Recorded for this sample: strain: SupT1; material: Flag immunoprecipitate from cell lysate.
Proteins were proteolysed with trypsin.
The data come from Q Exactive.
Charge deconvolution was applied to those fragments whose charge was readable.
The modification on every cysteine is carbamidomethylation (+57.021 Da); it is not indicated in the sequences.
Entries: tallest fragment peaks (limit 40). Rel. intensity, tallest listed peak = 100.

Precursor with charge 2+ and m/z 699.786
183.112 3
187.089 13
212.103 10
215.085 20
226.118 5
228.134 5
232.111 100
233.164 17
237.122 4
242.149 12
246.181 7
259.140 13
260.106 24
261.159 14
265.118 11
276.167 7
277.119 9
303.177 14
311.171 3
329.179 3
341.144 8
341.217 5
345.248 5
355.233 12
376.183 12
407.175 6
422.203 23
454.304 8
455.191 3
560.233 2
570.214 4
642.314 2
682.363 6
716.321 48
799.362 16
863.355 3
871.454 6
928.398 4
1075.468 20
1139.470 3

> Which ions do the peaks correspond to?
376.183 (y3 +NDK), 716.321 (y6 +PNE), 863.355 (y7 +M[+15.9949]), 1139.470 (y9 +FE), 260.106 (b2 +CV), 407.175 (b3 +F), 799.362 (y7-CH4SO), 928.398 (y8-CH4SO), 1075.468 (y9-CH4SO), 232.111 (a2), 341.144 (int. PNE), 455.191 (int. PNEN), 570.214 (int. PNEND)

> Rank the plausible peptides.
CVFEM[+15.9949]PNENDK (99%)